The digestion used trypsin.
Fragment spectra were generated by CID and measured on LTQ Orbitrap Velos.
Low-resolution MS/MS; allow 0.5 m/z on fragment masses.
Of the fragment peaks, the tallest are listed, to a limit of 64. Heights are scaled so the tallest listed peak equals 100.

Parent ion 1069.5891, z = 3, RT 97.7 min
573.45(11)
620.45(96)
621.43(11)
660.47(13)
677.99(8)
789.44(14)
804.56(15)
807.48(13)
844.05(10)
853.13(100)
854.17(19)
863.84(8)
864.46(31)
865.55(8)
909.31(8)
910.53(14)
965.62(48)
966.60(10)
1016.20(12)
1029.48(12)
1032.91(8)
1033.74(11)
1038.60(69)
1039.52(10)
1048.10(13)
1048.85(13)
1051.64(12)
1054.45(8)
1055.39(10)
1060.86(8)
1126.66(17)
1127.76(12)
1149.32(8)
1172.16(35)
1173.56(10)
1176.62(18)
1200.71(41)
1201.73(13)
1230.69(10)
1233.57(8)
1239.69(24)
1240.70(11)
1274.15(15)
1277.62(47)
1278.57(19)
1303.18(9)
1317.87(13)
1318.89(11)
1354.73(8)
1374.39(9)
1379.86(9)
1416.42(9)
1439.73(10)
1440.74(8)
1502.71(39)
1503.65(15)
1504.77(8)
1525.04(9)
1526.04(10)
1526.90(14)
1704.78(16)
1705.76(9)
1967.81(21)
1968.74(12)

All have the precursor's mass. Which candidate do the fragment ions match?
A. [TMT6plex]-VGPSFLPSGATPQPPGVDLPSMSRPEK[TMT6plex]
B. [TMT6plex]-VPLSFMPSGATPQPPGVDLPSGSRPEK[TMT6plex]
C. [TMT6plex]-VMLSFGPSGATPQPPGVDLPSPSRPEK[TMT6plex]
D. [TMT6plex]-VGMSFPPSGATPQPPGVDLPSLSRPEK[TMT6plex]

Candidate C: [TMT6plex]-VMLSFGPSGATPQPPGVDLPSPSRPEK[TMT6plex]. Count the b and y ions that match: 6 for A, 4 for B, 29 for C and 5 for D.

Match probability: 0.99
Peak identities: y7 = 1029.48, y8 = 1126.66, y9 = 1239.69, y9²⁺ = 620.45, y10 = 1354.73, y13²⁺ = 804.56, y14 = 1704.78, y14²⁺ = 853.13, y16²⁺ = 965.62, y17²⁺ = 1016.20, y18²⁺ = 1051.64, y21²⁺ = 1172.16, y22²⁺ = 1200.71, y23²⁺ = 1274.15, y24²⁺ = 1317.87, y25²⁺ = 1374.39, y26²⁺ = 1439.73, b3 = 573.45, b4 = 660.47, b5 = 807.48, b6 = 864.46, b10 = 1176.62, b11 = 1277.62, b13 = 1502.71, b24²⁺ = 1303.18, b26²⁺ = 1416.42, b5-H2O = 789.44, b6 isotope = 865.55, y8 isotope = 1127.76, y9 isotope = 1240.70, b11 isotope = 1278.57, b13 isotope = 1503.65, y14 isotope = 1705.76